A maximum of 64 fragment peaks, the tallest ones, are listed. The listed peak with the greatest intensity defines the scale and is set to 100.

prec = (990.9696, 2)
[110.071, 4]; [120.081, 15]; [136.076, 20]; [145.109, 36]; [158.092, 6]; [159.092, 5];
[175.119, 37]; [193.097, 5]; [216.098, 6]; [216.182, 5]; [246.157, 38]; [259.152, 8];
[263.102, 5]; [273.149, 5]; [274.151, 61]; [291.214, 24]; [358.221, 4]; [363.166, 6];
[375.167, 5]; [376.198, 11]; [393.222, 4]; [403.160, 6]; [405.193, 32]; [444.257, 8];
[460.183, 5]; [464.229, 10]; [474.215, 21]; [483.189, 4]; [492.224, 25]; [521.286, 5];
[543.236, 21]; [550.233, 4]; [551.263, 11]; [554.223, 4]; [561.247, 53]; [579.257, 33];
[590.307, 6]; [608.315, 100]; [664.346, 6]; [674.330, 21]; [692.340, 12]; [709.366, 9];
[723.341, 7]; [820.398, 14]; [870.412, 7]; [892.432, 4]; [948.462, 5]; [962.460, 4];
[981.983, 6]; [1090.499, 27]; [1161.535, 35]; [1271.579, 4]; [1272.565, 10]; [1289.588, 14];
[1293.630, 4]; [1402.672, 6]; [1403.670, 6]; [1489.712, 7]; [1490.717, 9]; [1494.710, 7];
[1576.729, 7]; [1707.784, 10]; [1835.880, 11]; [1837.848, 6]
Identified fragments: 120.081 = F immonium, 136.076 = Y immonium, 145.109 = cleaved tag, 158.092 = y1-NH3, 175.119 = y1, 216.098 = internal SQ, 246.157 = y2, 263.102 = internal FD, 274.151 = b1, 363.166 = internal SQF, 376.198 = y3-NH3, 393.222 = y3, 405.193 = b2, 464.229 = a3, 474.215 = b3-H2O, 483.189 = internal GYFD, 492.224 = b3, 521.286 = y4, 551.263 = a4, 561.247 = b4-H2O, 579.257 = b4, 590.307 = y5-H2O, 608.315 = y5, 664.346 = a5, 674.330 = b5-H2O, 692.340 = b5, 723.341 = y6, 820.398 = b6, 870.412 = y7, 948.462 = b8, 1090.499 = y9, 1161.535 = y10, 1271.579 = y11-H2O, 1272.565 = y11-NH3, 1289.588 = y11, 1402.672 = y12, 1403.670 = y12 isotope, 1489.712 = y13, 1490.717 = y13 isotope, 1576.729 = y14, 1707.784 = y15
Candidate peptides:
1. [+144.1021]-EMSSLQAGYFDSQFAR: secure
PTMs: an iTRAQ 4-plex tag on the N-terminus
Monoisotopic mass: 1979.9169 Da
Explained intensity: 82%
Backbone bonds with an ion: 15 of 15
From protein: Cilia-and flagella-associated protein 96 (Cfap96, Q3U1D9)
Organism: Mus musculus
Observed mass: 1979.925 Da
Order taken from the database: none

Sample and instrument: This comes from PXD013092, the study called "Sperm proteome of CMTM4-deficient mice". Species: Mus musculus. Protease for the digest: trypsin. MS instrument: Q Exactive.